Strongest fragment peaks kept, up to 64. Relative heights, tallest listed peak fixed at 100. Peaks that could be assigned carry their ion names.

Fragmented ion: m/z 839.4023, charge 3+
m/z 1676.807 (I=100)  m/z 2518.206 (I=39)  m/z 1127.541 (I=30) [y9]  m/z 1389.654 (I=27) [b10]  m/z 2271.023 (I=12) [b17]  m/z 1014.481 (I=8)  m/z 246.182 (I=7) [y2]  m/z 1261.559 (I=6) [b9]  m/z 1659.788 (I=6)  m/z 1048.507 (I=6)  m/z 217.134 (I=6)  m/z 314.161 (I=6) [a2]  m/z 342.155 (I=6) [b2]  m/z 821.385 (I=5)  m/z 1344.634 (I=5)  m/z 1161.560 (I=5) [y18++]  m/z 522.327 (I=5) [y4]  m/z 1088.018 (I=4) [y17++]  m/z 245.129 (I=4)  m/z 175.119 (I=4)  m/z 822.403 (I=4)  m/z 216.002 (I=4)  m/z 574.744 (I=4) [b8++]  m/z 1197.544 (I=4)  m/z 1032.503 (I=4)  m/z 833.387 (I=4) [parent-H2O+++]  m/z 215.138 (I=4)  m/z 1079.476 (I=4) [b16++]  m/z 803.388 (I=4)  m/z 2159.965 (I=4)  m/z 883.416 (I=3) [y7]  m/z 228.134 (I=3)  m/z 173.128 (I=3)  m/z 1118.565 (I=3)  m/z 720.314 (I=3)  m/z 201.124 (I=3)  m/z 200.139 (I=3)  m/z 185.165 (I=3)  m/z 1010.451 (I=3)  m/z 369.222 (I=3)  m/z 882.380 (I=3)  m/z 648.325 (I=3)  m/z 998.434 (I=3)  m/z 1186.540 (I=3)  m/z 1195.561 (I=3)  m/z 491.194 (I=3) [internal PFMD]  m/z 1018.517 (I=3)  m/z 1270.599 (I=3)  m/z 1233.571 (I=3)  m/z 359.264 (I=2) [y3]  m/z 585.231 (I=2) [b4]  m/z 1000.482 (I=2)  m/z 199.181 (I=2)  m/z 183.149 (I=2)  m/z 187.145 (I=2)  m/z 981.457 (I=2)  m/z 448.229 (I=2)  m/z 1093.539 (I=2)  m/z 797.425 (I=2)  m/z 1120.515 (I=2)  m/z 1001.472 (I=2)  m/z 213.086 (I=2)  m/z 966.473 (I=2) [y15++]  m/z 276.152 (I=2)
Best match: H(cam)FNEYRDELKPFMDDYLVK [0.55]; (cam)-HFNEYRDELKPFMDDYLVK [0.35]
These differ only in where the modification sits.
Protein: Apolipoprotein A-Ib (apoa1b, A0A0R4IKF0)
Organism: Danio rerio

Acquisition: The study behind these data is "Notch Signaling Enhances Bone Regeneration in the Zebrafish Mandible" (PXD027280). The material is from Danio rerio. Experimental condition: material: regenerating mandible tissue. Digested with trypsin. The mass spectrometer used for acquisition was Q Exactive HF. The software merged each recognised isotope cluster into one peak at charge 1.